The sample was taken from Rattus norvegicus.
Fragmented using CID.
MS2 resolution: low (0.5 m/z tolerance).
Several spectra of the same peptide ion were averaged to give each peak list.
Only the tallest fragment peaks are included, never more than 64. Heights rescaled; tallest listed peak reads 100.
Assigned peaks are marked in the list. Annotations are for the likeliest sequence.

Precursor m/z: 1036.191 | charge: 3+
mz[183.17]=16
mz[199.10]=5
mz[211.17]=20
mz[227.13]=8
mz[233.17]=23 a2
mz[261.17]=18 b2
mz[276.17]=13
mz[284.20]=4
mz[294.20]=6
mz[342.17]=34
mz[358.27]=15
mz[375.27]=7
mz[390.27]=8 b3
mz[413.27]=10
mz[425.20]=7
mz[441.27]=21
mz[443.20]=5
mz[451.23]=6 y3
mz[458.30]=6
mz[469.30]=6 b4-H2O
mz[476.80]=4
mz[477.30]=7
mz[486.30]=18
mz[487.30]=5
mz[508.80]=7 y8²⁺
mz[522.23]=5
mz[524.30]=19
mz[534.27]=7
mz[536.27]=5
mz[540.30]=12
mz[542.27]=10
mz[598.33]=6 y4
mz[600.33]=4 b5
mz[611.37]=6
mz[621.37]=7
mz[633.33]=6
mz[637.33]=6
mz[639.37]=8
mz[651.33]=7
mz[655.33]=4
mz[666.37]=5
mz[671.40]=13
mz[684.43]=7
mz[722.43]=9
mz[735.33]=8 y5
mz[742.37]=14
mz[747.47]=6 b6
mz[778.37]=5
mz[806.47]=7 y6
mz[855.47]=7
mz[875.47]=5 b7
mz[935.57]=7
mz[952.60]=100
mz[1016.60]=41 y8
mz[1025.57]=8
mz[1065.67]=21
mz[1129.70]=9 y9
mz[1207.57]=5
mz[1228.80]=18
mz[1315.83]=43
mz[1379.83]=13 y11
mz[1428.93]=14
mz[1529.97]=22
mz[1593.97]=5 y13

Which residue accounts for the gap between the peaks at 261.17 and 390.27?
The residue matching the gap of 129.10 is glutamate (E), residue mass 129.04.

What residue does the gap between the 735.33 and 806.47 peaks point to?
gap=71.14; residue=alanine (A); residue mass=71.04

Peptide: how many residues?
It has 26 residues.

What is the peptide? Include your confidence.
1) FLEPIFQPTPEDVTISYLPLAHM(+15.99)FER	almost certain

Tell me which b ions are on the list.
b2, b3, b5, b6 and b7.

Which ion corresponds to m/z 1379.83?
That's y11 at m/z 1379.83, in other words the last 11 residues (SYLPLAHMFER), charge 1+.

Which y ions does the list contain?
y3, y4, y5, y6, y8, y9, y11 and y13.

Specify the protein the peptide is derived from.
Long-chain-fatty-acid--CoA ligase 5 (Acsl5, O88813), residues 288 to 313.